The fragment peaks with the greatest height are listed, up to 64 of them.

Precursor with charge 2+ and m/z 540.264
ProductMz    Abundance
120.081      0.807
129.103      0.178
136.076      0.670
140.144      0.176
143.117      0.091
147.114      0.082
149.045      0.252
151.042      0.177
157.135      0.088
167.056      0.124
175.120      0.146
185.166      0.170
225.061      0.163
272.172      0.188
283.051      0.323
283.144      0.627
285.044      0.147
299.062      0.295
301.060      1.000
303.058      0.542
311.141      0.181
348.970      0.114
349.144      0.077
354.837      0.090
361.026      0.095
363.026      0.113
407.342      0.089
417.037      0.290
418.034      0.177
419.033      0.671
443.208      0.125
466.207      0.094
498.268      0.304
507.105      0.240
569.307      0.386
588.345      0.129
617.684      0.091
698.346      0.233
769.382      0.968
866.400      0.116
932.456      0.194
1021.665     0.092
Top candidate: FYAEAPEPR (firm, 99%)
PTMs: none; Chemical formula: C50H70N12O15; Calculated monoisotopic mass: 1078.5084 Da; Explained intensity: 42%; Observed mass: 1078.513 Da
Peak labels: 120.08 -> Imm-F, 136.08 -> Imm-Y, 175.12 -> y1, 272.17 -> y2, 283.14 -> a2, 311.14 -> b2, 498.27 -> y4, 569.31 -> y5, 698.35 -> y6, 769.38 -> y7, 932.46 -> y8

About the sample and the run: Protease used: trypsin. Data were collected with HCD fragmentation on LTQ Orbitrap Elite.